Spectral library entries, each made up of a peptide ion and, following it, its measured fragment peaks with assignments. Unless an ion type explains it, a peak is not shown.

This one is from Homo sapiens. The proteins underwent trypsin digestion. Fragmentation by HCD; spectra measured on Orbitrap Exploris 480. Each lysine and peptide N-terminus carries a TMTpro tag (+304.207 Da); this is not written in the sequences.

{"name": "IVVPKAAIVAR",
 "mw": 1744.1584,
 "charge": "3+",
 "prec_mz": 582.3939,
 "mass_to_charge": [112.086, 158.092, 175.118, 229.128, 246.155, 305.213, 345.223, 390.302, 418.297, 458.307, 517.365, 529.344, 565.370, 573.397, 600.380, 601.398, 608.915, 614.904, 616.433, 644.433, 664.438, 672.434, 700.975, 750.509, 785.513, 786.025, 884.583, 1112.704, 1129.733, 1228.801, 1327.869],
 "intensity": [61, 71, 624, 68, 76, 384, 80, 239, 622, 62, 548, 73, 661, 159, 107, 58, 161, 375, 510, 658, 570, 81, 484, 215, 117, 155, 63, 85, 999, 316, 360],
 "label": ["immonium R-NH3", "y1-NH3", "y1", "y2-NH3", "y2", "cleaved tag", "y3", "a1", "b1", "y4", "b2", "y5", "y8²⁺", "b5²⁺", "y6", "int PKA", "b6²⁺", "y9²⁺", "b3", "b7²⁺", "y10²⁺", "int PKAA", "b8²⁺", "b9²⁺", "int PKAAI", "b10²⁺", "int PKAAIV", "y8-NH3", "y8", "y9", "y10"]}
ID confidence: very high